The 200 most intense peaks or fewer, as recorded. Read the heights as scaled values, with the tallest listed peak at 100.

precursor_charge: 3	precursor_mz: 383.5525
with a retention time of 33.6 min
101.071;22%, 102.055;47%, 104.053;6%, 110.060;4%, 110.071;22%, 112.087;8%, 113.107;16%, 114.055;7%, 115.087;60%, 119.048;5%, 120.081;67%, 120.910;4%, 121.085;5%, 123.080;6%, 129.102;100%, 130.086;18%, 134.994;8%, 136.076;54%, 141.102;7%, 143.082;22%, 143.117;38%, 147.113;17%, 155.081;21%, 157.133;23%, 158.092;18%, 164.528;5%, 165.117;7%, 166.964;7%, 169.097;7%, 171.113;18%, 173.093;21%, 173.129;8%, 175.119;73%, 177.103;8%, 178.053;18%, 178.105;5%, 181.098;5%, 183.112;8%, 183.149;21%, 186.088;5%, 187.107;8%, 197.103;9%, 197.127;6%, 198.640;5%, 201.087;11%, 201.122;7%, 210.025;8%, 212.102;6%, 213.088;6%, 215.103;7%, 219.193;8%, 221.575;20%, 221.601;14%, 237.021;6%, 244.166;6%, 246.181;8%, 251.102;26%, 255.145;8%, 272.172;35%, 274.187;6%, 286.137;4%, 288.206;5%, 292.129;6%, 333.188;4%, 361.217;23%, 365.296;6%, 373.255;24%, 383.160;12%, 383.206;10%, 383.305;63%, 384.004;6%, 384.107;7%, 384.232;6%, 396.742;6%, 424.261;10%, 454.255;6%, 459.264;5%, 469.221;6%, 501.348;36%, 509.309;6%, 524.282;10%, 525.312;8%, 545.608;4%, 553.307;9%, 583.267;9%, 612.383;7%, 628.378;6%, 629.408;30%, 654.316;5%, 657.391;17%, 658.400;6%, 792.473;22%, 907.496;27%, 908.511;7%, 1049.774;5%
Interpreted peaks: 175.119 -> y1 | 274.187 -> y2 | 373.255 -> y3 | 501.348 -> y4 | 629.408 -> y5 | 792.473 -> y6 | 396.742 -> y6++ | 907.496 -> y7 | 454.255 -> y7++ | 143.082 -> b2 | 158.092 -> y1-NH3 | 612.383 -> y5-NH3 | 115.087 -> a2 | 101.071 -> Imm-Q | 112.087 -> Imm-R-NH3 | 136.076 -> Imm-Y
Ranking:
- AAVDYQKVVR (prob. 0.99)
Theoretical neutral mass: 1147.6350 Da
Explained intensity: 29%
Bond coverage: 8 of 9
From protein: S-adenosylmethionine synthase isoform type-2 (MAT2A, P31153)
Species: Homo sapiens
Precursor neutral mass: 1147.636 Da
Order taken from the database: none

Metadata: Sample: Homo sapiens. Experimental condition: material: colon tissue; method: LC-MS/MS, Q Exactive HF. Digestion protease: trypsin. Fragmented by HCD.